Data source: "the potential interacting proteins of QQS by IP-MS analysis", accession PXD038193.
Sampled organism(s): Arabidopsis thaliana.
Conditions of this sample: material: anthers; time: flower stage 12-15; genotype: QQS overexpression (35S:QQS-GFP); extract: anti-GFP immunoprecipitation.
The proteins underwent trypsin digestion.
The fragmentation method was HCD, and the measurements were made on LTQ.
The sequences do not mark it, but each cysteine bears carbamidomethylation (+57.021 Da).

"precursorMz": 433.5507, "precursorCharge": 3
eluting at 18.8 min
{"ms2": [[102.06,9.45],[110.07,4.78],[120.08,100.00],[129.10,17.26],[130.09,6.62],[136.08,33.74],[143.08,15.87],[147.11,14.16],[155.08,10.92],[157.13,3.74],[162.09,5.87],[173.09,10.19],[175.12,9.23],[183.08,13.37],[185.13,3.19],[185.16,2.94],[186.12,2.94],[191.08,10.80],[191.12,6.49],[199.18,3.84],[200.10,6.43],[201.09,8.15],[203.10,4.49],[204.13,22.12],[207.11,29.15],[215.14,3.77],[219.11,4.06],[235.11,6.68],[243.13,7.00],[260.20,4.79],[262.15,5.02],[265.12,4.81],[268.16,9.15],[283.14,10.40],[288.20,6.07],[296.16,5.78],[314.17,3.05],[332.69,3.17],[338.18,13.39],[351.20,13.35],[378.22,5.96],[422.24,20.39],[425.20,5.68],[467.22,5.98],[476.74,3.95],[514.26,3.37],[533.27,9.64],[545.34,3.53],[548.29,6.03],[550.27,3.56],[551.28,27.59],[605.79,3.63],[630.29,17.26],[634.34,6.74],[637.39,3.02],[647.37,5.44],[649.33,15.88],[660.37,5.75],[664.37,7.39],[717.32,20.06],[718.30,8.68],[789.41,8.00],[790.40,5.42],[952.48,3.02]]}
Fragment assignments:
- y1, 147.11
- y4, 545.34
- y5, 660.37
- y6, 789.41
- y7, 952.48
- y7^2+, 476.74
- y8^2+, 550.27
- b2, 200.10
- y1-18, 129.10
- y1-17, 130.09
- y9-17^2+, 605.79
- b2-17, 183.08
- internal DEIR, 514.26
- immonium E, 102.06
- immonium F, 120.08
- immonium Y, 136.08
ID: AQFYEDEIRK [99%]
Mass error: +0.0 ppm; Explained intensity: 36%; Backbone bonds with an ion: 6 of 9; Order not shown by the fragments: A1-Q2, E7-R9